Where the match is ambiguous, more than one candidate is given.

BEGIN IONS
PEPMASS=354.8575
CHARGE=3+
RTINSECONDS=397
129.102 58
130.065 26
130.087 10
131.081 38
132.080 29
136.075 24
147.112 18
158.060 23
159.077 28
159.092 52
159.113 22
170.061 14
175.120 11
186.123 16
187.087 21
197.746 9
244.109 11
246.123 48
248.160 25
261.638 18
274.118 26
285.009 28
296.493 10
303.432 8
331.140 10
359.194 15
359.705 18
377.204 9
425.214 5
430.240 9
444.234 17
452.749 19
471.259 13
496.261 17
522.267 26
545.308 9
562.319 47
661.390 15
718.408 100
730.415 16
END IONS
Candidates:
  ASWGVGKETK (very high, 99%)
Theoretical neutral mass: 1061.5506 Da
Source protein: Lamin-B1 (LMNB1, A0A2B4T224)
Residues: 508-517
Measured neutral mass: 1061.551 Da
Fragment annotation: y_1-H2O = 129.10, y_1-NH3 = 130.09, a_2 = 131.08, y_1 = 147.11, b_2 = 159.08, W immonium = 159.09, int. GK = 186.12, int. WG = 244.11, int. SW-CO = 246.12, y_2 = 248.16, int. SW = 274.12, int. SWG = 331.14, y_3-H2O = 359.19, y_7++ = 359.71, y_3 = 377.20, y_8-NH3++ = 444.23, y_8++ = 452.75, y_9++ = 496.26, y_5 = 562.32, y_6 = 661.39, y_7 = 718.41

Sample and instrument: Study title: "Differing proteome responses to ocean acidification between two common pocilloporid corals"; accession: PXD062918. The biological material was derived from Stylophora pistillata. Recorded for this sample: material: whole body tissue; treatment: seawater pCO2 ~940 ppm; time: 62 days; medium: seawater at 28 C; method: Q Exactive HF, label-free. Digested with trypsin. The fragmentation method was HCD.